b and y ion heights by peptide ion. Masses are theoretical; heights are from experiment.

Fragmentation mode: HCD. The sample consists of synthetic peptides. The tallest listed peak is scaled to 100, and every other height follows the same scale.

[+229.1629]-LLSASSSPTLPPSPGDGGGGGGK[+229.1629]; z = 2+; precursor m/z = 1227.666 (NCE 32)
mass: 343.2543, i: 12, label: b1; mass: 376.2757, i: 7, label: y1; mass: 433.2972, i: 3, label: y2; mass: 456.3383, i: 12, label: b2; mass: 490.3187, i: 4, label: y3
mass: 543.3704, i: 10, label: b3; mass: 547.3401, i: 3, label: y4; mass: 604.3616, i: 4, label: y5; mass: 614.4075, i: 13, label: b4; mass: 634.8253, i: 19, label: y13++
mass: 661.3831, i: 4, label: y6; mass: 701.4395, i: 13, label: b5; mass: 718.4045, i: 56, label: y7; mass: 788.4716, i: 15, label: b6; mass: 790.4175, i: 2, label: y16++
mass: 833.4315, i: 6, label: y8; mass: 875.5035, i: 41, label: b7; mass: 890.4529, i: 2, label: y9; mass: 987.5057, i: 37, label: y10; mass: 1073.6040, i: 27, label: b9
mass: 1171.5905, i: 12, label: y12; mass: 1186.6881, i: 65, label: b10; mass: 1268.6432, i: 100, label: y13; mass: 1283.7408, i: 3, label: b11; mass: 1381.7273, i: 4, label: y14
mass: 1467.8257, i: 3, label: b13; mass: 1579.8278, i: 6, label: y16; mass: 1666.8597, i: 1, label: y17; mass: 1736.9268, i: 1, label: b16

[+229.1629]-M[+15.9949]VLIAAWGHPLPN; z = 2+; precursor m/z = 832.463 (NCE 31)
mass: 133.0608, i: 1, label: y1; mass: 230.1135, i: 100, label: y2; mass: 343.1976, i: 4, label: y3; mass: 377.2056, i: 5, label: b1; mass: 440.2504, i: 25, label: y4
mass: 476.2740, i: 5, label: b2; mass: 577.3093, i: 3, label: y5; mass: 589.3581, i: 6, label: b3; mass: 612.8417, i: 23, label: b9++; mass: 634.3307, i: 3, label: y6
mass: 661.3680, i: 7, label: b10++; mass: 702.4421, i: 8, label: b4; mass: 717.9101, i: 9, label: b11++; mass: 766.4365, i: 1, label: b12++; mass: 773.4792, i: 7, label: b5
mass: 820.4100, i: 1, label: y7; mass: 844.5164, i: 12, label: b6; mass: 1030.5957, i: 3, label: b7; mass: 1087.6172, i: 11, label: b8; mass: 1224.6760, i: 3, label: b9

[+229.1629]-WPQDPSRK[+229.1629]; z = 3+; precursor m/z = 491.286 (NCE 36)
mass: 358.7345, i: 100, label: y4++; mass: 376.2757, i: 9, label: y1; mass: 416.2495, i: 21, label: b1; mass: 528.8036, i: 13, label: y7++; mass: 641.3608, i: 3, label: b3
mass: 716.4617, i: 2, label: y4; mass: 756.3878, i: 34, label: b4; mass: 1056.6000, i: 2, label: y7

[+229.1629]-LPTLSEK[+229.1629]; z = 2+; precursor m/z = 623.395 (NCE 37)
mass: 343.2543, i: 73, label: b1; mass: 376.2757, i: 19, label: y1; mass: 440.3070, i: 2, label: b2; mass: 452.2711, i: 4, label: y6++; mass: 505.3183, i: 10, label: y2
mass: 541.3547, i: 5, label: b3; mass: 592.3503, i: 24, label: y3; mass: 654.4388, i: 5, label: b4; mass: 705.4344, i: 13, label: y4; mass: 741.4708, i: 3, label: b5
mass: 806.4821, i: 10, label: y5; mass: 870.5134, i: 3, label: b6; mass: 903.5349, i: 100, label: y6

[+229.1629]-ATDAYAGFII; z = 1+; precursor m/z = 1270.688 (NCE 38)
mass: 301.2073, i: 18, label: b1; mass: 402.2550, i: 9, label: b2; mass: 517.2819, i: 100, label: b3; mass: 588.3190, i: 51, label: b4; mass: 751.3824, i: 34, label: b5
mass: 822.4195, i: 18, label: b6; mass: 879.4410, i: 25, label: b7; mass: 1026.5094, i: 7, label: b8; mass: 1139.5934, i: 1, label: b9

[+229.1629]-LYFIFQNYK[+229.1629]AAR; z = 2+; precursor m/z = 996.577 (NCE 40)
mass: 175.1190, i: 24, label: y1; mass: 246.1561, i: 3, label: y2; mass: 317.1932, i: 12, label: y3; mass: 343.2543, i: 100, label: b1; mass: 506.3176, i: 81, label: b2
mass: 653.3860, i: 62, label: b3; mass: 674.4510, i: 11, label: y4; mass: 766.4701, i: 24, label: b4; mass: 837.5144, i: 12, label: y5; mass: 838.4843, i: 8, label: b9++
mass: 913.5385, i: 9, label: b5; mass: 951.5573, i: 14, label: y6; mass: 1041.5970, i: 15, label: b6; mass: 1079.6160, i: 13, label: y7; mass: 1155.6400, i: 6, label: b7
mass: 1226.6843, i: 35, label: y8; mass: 1339.7684, i: 21, label: y9; mass: 1486.8368, i: 19, label: y10; mass: 1649.9001, i: 19, label: y11

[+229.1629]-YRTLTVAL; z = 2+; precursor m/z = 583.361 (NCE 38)
mass: 132.1019, i: 50, label: y1; mass: 203.1390, i: 65, label: y2; mass: 302.2074, i: 2, label: y3; mass: 382.2368, i: 12, label: b4++; mass: 393.2336, i: 7, label: b1
mass: 403.2551, i: 2, label: y4; mass: 432.7607, i: 90, label: b5++; mass: 482.2949, i: 95, label: b6++; mass: 517.8134, i: 100, label: b7++; mass: 549.3347, i: 4, label: b2
mass: 650.3823, i: 2, label: b3; mass: 763.4664, i: 5, label: b4; mass: 773.4880, i: 5, label: y7; mass: 864.5141, i: 27, label: b5; mass: 963.5825, i: 19, label: b6
mass: 1034.6196, i: 10, label: b7

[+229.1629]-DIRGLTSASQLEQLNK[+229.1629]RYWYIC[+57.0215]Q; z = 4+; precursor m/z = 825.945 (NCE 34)
mass: 147.0764, i: 23, label: y1; mass: 307.1071, i: 50, label: y2; mass: 307.6948, i: 17, label: b3++; mass: 336.2055, i: 3, label: b4++; mass: 345.1971, i: 100, label: b1
mass: 420.1911, i: 3, label: y3; mass: 443.2714, i: 3, label: b6++; mass: 458.2812, i: 7, label: b2; mass: 486.7874, i: 7, label: b7++; mass: 522.3060, i: 10, label: b8++
mass: 565.8220, i: 10, label: b9++; mass: 629.8513, i: 40, label: b10++; mass: 686.3933, i: 23, label: b11++; mass: 738.4266, i: 7, label: b16+++; mass: 750.9146, i: 30, label: b12++
mass: 790.4603, i: 7, label: b17+++; mass: 814.9439, i: 40, label: b13++; mass: 836.9452, i: 3, label: y10++; mass: 844.8148, i: 3, label: b18+++; mass: 871.4859, i: 3, label: b14++
mass: 900.9745, i: 7, label: y11++; mass: 906.8412, i: 10, label: b19+++; mass: 928.5074, i: 7, label: b15++; mass: 961.1957, i: 10, label: b20+++; mass: 965.4958, i: 3, label: y12++
mass: 986.1937, i: 40, label: y22+++; mass: 1022.0378, i: 7, label: y13++; mass: 1129.5831, i: 7, label: y15++; mass: 1165.1017, i: 3, label: y16++

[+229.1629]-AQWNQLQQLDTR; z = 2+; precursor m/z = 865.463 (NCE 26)
mass: 175.1190, i: 11, label: y1; mass: 276.1666, i: 89, label: y2; mass: 301.2073, i: 22, label: b1; mass: 429.2659, i: 22, label: b2; mass: 615.3452, i: 11, label: b3
mass: 729.3881, i: 11, label: b4; mass: 857.4467, i: 100, label: b5; mass: 970.5308, i: 22, label: b6; mass: 1098.5894, i: 22, label: b7; mass: 1115.5803, i: 11, label: y9
mass: 1301.6597, i: 11, label: y10; mass: 1429.7183, i: 11, label: y11; mass: 1454.7589, i: 33, label: b10

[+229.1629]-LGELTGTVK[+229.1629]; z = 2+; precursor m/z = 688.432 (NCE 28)
mass: 343.2543, i: 100, label: b1; mass: 376.2757, i: 94, label: y1; mass: 400.2757, i: 17, label: b2; mass: 475.3441, i: 24, label: y2; mass: 529.3184, i: 98, label: b3
mass: 576.3918, i: 14, label: y3; mass: 633.4133, i: 79, label: y4; mass: 642.4024, i: 72, label: b4; mass: 734.4610, i: 83, label: y5; mass: 743.4501, i: 52, label: b5
mass: 800.4716, i: 10, label: b6; mass: 847.5450, i: 62, label: y6; mass: 901.5192, i: 24, label: b7; mass: 976.5876, i: 12, label: y7; mass: 1000.5876, i: 33, label: b8
mass: 1033.6091, i: 67, label: y8

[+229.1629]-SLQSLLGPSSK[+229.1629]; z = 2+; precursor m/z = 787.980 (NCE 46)
mass: 317.2022, i: 100, label: b1; mass: 376.2757, i: 26, label: y1; mass: 430.2863, i: 54, label: b2; mass: 463.3078, i: 22, label: y2; mass: 550.3398, i: 8, label: y3
mass: 558.3448, i: 87, label: b3; mass: 645.3769, i: 85, label: b4; mass: 647.3926, i: 30, label: y4; mass: 704.4140, i: 46, label: y5; mass: 758.4610, i: 29, label: b5
mass: 817.4981, i: 14, label: y6; mass: 871.5450, i: 9, label: b6; mass: 928.5665, i: 5, label: b7; mass: 930.5822, i: 3, label: y7; mass: 1017.6142, i: 3, label: y8